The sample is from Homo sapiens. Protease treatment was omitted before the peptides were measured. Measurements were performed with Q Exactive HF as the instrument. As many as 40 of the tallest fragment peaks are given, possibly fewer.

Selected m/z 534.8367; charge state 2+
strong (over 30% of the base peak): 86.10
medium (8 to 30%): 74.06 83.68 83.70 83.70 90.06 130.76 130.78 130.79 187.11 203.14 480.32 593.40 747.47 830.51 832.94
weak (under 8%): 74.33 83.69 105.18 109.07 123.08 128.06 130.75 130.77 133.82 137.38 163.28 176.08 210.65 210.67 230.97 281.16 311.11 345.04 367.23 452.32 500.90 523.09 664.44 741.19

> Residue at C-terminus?
A, that is, alanine.

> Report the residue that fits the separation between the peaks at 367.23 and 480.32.
Difference 113.09, in line with leucine or isoleucine (L/I) (residue mass 113.08).

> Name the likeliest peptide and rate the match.
LPVGLIATTLA, near certain, 99%

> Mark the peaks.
[(90.06, "y1"), (203.14, "y2"), (367.23, "b4"), (480.32, "b5"), (593.40, "b6"), (664.44, "b7"), (747.47, "b8-H2O"), (452.32, "a5"), (74.06, "imm. T"), (86.10, "imm. L/I")]

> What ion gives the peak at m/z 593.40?
m/z: 593.40 | Ion: b6 | Description: the first 6 residues (LPVGLI), charge 1+